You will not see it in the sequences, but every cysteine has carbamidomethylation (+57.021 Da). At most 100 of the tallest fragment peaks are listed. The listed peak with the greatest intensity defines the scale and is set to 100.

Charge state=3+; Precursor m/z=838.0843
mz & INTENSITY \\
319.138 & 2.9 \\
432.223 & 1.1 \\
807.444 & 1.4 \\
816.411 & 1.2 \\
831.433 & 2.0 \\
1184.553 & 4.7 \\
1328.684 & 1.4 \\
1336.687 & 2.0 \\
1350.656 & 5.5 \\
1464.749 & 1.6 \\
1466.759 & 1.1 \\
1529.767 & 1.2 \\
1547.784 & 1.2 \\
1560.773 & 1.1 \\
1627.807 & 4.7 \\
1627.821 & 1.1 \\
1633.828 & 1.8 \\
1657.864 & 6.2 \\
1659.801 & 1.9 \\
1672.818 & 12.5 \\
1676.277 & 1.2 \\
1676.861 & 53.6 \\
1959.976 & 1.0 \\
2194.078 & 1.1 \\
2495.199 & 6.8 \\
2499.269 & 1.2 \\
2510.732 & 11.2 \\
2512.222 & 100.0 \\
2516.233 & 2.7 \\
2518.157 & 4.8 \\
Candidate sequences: {"NGFIQSLKDDPSQSANLLAEAKK and a calcium ion in place of two protons (+37.947 Da), position not fixed by the fragments": 0.40}
Peaks accounted for:
precursor	2512.222
b3	319.138
y20	2194.078
b4	432.223

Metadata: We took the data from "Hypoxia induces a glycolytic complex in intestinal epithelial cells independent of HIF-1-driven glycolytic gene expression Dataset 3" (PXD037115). Organism: Homo sapiens. The study asks how hypoxia promotes glycolysis beyond HIF-1-driven transcription of glycolytic enzymes. Rate-limiting glycolytic enzymes were immunoprecipitated from Caco-2 intestinal epithelial cells kept in normoxia or hypoxia (1% O2), and their interactomes were analysed by mass spectrometry. The sample: strain: Caco-2; material: cells. The digesting enzyme was trypsin. Which instrument? Q Exactive. Where isotope peaks gave a fragment's charge, it was converted to its singly charged m/z.